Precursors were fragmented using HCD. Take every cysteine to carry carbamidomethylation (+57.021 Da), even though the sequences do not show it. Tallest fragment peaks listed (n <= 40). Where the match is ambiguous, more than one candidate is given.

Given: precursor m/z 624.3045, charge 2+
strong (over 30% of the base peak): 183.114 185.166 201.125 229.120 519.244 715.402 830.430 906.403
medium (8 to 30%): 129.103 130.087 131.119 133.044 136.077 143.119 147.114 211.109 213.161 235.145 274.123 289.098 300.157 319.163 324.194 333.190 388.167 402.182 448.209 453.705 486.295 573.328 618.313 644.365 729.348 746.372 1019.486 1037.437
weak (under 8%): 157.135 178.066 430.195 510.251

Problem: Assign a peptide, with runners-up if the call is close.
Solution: EVICQVAEGDK
Reliability: firm

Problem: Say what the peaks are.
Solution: 147.114 y1 | 319.163 y3 | 448.209 y4 | 519.244 y5 | 618.313 y6 | 746.372 y7 | 906.403 y8 | 453.705 y8 2+ | 1019.486 y9 | 510.251 y9 2+ | 229.120 b2 | 129.103 y1-H2O | 130.087 y1-NH3 | 430.195 y4-H2O | 729.348 y7-NH3 | 211.109 b2-H2O | 324.194 b3-H2O | 201.125 a2 | 185.166 internal VI-CO | 213.161 internal VI | 274.123 internal IC | 289.098 internal CQ | 300.157 internal VAE | 388.167 internal CQV | 402.182 internal ICQ | 133.044 imm(C(cam))

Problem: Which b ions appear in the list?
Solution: b2.

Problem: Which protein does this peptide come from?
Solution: Aldehyde dehydrogenase, mitochondrial (ALDH2, P05091), residues 63 to 73.

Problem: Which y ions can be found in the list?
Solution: y1, y3, y4, y5, y6, y7, y8 and y9.

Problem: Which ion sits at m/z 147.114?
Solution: The peak at m/z 147.114 is y1: the last residue (K), charge 1+.